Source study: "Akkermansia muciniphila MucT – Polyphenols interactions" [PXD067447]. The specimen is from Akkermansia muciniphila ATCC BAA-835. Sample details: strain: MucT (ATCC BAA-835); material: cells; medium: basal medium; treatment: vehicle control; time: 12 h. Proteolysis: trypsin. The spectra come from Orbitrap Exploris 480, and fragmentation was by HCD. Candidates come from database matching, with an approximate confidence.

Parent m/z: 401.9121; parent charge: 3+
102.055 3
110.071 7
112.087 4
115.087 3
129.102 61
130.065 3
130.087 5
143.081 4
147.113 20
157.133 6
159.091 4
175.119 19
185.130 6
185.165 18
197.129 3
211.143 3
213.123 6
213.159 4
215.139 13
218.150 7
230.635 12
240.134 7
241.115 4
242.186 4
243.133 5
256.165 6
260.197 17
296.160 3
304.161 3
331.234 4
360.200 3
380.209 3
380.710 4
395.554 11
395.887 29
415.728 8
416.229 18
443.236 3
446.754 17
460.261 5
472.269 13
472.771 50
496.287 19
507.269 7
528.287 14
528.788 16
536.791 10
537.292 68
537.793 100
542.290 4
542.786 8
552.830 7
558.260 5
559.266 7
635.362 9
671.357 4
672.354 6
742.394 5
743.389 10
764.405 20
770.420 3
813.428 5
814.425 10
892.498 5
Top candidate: VIVKEKFNAR
P(correct): 0.99
Chemical formula: C55H94N16O14
Monoisotopic mass: 1202.7135 Da
Explained intensity: 18%
Bond coverage: 8 of 9
Species: Akkermansia muciniphila
Measured neutral mass: 1202.714 Da
Peak identities:
102.055 3 Imm-E
110.071 7 ?
112.087 4 Imm-R-NH3
115.087 3 ?
129.102 61 ?
130.065 3 ?
130.087 5 ?
143.081 4 ?
147.113 20 ?
157.133 6 ?
159.091 4 ?
175.119 19 y1+
185.130 6 ?
185.165 18 a2+
197.129 3 ?
211.143 3 ?
213.123 6 ?
213.159 4 b2+
215.139 13 ?
218.150 7 ?
230.635 12 ?
240.134 7 ?
241.115 4 ?
242.186 4 ?
243.133 5 ?
256.165 6 ?
260.197 17 ?
296.160 3 ?
304.161 3 ?
331.234 4 ?
360.200 3 y3+
380.209 3 ?
380.710 4 ?
395.554 11 ?
395.887 29 ?
415.728 8 ?
416.229 18 ?
443.236 3 ?
446.754 17 y7++
460.261 5 ?
472.269 13 ?
472.771 50 ?
496.287 19 y8++
507.269 7 y4+
528.287 14 ?
528.788 16 ?
536.791 10 ?
537.292 68 ?
537.793 100 ?
542.290 4 ?
542.786 8 ?
552.830 7 y9++
558.260 5 ?
559.266 7 ?
635.362 9 y5+
671.357 4 ?
672.354 6 ?
742.394 5 ?
743.389 10 ?
764.405 20 y6+
770.420 3 ?
813.428 5 ?
814.425 10 ?
892.498 5 y7+